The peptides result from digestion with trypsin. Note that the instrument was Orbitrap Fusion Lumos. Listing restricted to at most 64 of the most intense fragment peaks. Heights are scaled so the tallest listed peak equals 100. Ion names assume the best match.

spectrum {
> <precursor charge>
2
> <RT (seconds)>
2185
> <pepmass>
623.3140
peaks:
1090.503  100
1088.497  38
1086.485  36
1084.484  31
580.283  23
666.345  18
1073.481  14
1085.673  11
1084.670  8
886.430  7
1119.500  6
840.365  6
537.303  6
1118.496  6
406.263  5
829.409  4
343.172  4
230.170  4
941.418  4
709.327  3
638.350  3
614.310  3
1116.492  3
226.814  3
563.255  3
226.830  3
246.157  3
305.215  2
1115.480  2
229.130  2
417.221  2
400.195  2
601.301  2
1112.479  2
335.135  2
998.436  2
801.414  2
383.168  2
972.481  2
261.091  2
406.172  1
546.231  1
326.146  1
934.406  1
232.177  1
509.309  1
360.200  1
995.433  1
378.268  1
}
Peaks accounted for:
y2 +AR 246.157
y3 +N 360.200
y4 +G 417.221
y5 +Y 580.283
y6 +E 709.327
y7 +M 840.365
b1 +[TMTpro]-T 406.263
b2 +M 537.303
b3 +E 666.345
b4 +Y 829.409
b5 +G 886.430
y2-NH3 229.130
y3-NH3 343.172
y4-NH3 400.195
y5-NH3 563.255
a1 378.268
a2 509.309
a3 638.350
a4 801.414
precursor-H2O(2+) 614.310
internal YGN 335.135
internal YGNA 406.172
tag ion 305.215
Rank 1: [TMTpro]-TMEYGNAR - 99%
Mods: a TMTpro tag on the N-terminus; Theoretical neutral mass: 1244.6144 Da; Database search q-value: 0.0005; Precursor neutral mass: 1244.613 Da; Stretches of unproven order: A7-R8